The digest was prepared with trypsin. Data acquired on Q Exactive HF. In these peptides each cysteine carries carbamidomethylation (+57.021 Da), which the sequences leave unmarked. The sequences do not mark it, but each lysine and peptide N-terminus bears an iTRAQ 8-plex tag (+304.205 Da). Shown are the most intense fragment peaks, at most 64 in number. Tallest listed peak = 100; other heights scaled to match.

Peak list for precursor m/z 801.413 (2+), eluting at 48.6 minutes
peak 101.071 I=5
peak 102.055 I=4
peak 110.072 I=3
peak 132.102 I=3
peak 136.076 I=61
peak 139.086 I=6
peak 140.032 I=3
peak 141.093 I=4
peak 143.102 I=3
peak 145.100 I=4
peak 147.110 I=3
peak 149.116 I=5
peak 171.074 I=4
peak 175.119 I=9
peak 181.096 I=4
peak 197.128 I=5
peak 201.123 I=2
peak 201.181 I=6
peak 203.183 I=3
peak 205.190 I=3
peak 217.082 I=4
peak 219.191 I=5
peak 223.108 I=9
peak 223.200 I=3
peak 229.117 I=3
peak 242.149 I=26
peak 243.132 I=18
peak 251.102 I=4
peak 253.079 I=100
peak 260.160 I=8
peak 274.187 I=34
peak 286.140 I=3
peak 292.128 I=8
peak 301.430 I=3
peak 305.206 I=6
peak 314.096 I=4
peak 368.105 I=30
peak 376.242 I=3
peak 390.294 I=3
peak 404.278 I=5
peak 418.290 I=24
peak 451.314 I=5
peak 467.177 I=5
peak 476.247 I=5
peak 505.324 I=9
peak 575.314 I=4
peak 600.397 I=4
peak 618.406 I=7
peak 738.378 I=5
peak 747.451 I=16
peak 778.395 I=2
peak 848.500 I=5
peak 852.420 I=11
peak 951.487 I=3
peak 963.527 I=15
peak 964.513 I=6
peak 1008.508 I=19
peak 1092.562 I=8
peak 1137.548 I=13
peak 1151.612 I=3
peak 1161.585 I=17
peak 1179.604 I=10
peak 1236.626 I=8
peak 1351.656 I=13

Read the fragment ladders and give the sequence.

Precursor m/z 801.413 at 2+ works out to 1600.811 Da neutral mass.

The b ladder begins at 1.007 (a proton) and is read from the N-terminus:
b1 418.290: +417.283 = L/I with the terminal +304.21
b2 505.324: +87.034 = S
b3 618.406: +113.082 = L/I
b4 747.451: +129.045 = E
b5 848.500: +101.049 = T
b6 963.527: +115.027 = D
b7 1092.562: +129.035 = E
b8 1179.604: +87.042 = S
MH+ minus water minus the last b ion: 404.20 = a gap that this step does not resolve

Together the steps give LSLETDES[gap 404.20], with each open stretch written as its mass. Read L as L or I.

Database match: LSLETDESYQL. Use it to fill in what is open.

404.20 Da is YQL, whose residues add up to 404.206.
The whole peptide comes to 1600.814 Da, against 1600.811 measured.

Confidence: 99%
Marked peaks: Q immonium at 101.071; E immonium at 102.055; y1 at 132.102; Y immonium at 136.076; y2-H2O at 242.149; y2-NH3 at 243.132; y2 at 260.160; a1 at 390.294; b1 at 418.290; b2 at 505.324; b3-H2O at 600.397; b3 at 618.406; b4 at 747.451; b5 at 848.500; b6 at 963.527; b7 at 1092.562; a8 at 1151.612; b8-H2O at 1161.585; b8 at 1179.604